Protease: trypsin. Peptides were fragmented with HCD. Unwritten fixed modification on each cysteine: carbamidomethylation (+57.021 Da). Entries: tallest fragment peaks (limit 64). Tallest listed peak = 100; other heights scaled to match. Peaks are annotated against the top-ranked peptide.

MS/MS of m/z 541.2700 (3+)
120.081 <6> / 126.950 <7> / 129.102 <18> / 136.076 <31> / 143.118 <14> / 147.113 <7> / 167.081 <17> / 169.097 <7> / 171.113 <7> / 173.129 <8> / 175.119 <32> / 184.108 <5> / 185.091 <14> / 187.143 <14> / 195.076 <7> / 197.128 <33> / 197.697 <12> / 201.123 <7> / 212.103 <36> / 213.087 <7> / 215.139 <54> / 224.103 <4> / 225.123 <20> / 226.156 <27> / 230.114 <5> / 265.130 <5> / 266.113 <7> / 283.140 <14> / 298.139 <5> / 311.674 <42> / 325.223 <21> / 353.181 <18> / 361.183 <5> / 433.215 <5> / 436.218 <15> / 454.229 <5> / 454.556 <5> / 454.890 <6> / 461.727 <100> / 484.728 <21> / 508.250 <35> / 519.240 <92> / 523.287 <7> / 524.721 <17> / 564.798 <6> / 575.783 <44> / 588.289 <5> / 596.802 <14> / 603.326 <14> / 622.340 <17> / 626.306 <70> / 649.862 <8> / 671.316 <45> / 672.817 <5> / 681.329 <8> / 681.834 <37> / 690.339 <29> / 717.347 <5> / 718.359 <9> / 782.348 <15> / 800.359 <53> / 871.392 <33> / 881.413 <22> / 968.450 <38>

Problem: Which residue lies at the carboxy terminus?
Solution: Arginine [R].

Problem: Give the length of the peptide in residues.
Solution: The peptide has 15 residues.

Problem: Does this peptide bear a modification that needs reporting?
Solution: No.

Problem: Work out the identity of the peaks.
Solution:
* 175.119 = y1 +R
* 622.340 = y5
* 311.674 = y5²⁺
* 433.215 = y8²⁺ +GAD
* 461.727 = y9²⁺ +G
* 519.240 = y10²⁺ +D
* 575.783 = y11²⁺ +L
* 626.306 = y12²⁺ +T
* 690.339 = y13²⁺ +Q
* 681.329 = y13-H2O²⁺
* 225.123 = b2-H2O
* 353.181 = b3-H2O
* 454.229 = b4-H2O
* 215.139 = a2
* 212.103 = QT-H2O internal
* 230.114 = QT internal
* 120.081 = immonium F

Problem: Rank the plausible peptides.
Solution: ELQTLDGGADSGFRR
Estimated confidence: secure, 99%

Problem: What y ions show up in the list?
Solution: y1, y5, y8, y9, y10, y11, y12 and y13.